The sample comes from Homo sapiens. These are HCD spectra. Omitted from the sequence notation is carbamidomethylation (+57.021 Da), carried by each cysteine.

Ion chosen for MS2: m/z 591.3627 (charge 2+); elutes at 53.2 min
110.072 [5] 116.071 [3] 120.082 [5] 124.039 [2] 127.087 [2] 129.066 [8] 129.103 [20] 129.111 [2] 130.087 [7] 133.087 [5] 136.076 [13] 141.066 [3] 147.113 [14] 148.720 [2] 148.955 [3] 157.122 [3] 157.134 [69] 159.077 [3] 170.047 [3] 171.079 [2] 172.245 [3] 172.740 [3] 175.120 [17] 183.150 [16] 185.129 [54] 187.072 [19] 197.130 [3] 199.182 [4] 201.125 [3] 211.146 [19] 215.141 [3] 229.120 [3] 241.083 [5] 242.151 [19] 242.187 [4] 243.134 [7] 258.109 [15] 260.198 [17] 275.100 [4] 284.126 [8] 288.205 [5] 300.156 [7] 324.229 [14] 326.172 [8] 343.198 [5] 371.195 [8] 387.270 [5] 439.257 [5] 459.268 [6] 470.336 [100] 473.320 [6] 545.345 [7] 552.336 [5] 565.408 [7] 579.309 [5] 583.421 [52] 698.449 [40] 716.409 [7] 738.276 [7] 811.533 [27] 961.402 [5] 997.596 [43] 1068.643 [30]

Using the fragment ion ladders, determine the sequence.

The neutral mass of the precursor (m/z 591.3627, 2+) is 1180.711 Da.

y ladder, read from the C-terminal end, beginning with water plus a proton (19.018):
y1 147.113: +128.095 = K
y2 260.198: +113.085 = L/I
y4 470.336: +210.138 = a gap consistent with L/I + P
y5 583.421: +113.085 = L/I
y6 698.449: +115.028 = D
y7 811.533: +113.084 = L/I
y? 997.596: +186.063 = a gap consistent with W, or A + D, or E + G
y? 1068.643: +71.047 = A
From the last y ion to the intact peptide (MH+): 113.08 = L/I

b ions: N-terminus first, starting mass one proton (1.007):
b2 185.129: +184.122 = a gap consistent with A + L/I
b3 242.151: +57.022 = G
b4 371.195: +129.044 = E

Putting the steps together: LAGELDL[210.138 Da]LK. This is not a full sequence. Read L as L or I.

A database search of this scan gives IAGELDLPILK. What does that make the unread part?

210.138 Da is PI, whose residues add up to 210.137.
Its calculated mass is 1180.707 Da, and the precursor gives 1180.711.

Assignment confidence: 99%
Peaks accounted for: 470.336 [y4], 157.134 [a2], 185.129 [b2], 583.421 [y5], 997.596 [y9], 698.449 [y6], 1068.643 [y10], 811.533 [y7], 129.103 [y1-H2O], 187.072 [int(GE)], 242.151 [b3], 211.146 [int(LP)], 260.198 [y2], 183.150 [int(LP-CO)], 258.109 [int(AGE)], 324.229 [int(LPI)], 147.113 [y1], 371.195 [b4], 326.172 [int(DLP)], 129.066 [int(AG)], 243.134 [int(EL)], 130.087 [y1-NH3], 300.156 [int(GEL)], 439.257 [int(LDLP)], 343.198 [a4], 242.187 [y2-H2O], 215.141 [int(EL-CO)], 159.077 [int(GE-CO)], 229.120 [int(LD)], 201.125 [int(LD-CO)]